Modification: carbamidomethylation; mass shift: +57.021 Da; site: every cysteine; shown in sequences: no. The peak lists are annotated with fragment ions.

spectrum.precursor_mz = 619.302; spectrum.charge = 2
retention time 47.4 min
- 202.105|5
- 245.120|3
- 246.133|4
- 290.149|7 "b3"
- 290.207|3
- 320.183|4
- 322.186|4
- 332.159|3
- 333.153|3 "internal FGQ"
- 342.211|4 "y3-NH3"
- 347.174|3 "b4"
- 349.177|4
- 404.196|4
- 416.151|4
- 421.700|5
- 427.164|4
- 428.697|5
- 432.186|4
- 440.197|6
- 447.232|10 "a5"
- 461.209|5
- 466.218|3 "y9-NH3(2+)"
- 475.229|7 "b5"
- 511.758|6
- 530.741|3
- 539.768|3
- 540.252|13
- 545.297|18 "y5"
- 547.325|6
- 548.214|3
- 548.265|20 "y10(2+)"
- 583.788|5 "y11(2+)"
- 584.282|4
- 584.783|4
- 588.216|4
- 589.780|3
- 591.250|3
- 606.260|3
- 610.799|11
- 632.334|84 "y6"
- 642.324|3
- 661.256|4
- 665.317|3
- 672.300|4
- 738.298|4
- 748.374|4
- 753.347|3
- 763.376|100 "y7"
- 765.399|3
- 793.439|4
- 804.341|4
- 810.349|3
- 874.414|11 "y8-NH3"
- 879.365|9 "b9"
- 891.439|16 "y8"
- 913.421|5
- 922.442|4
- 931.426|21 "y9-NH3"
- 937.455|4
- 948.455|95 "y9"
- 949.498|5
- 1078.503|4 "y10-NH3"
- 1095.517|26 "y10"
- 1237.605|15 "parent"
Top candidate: AAFGQMSDAALR [confident]
Molecular formula: C52H84N16O17S
Share of listed intensity explained: 71%
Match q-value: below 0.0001
Protein match: 50S ribosomal protein L27 (SAMN05444388_10977, A0A1M6P2X7)
Species: Flavobacterium johnsoniae
Order taken from the database: D8-A9, A10-R12

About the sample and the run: organism=Flavobacterium johnsoniae. Experimental condition: medium: CYE medium. The proteins were cleaved with trypsin. These spectra were measured on timsTOF Pro.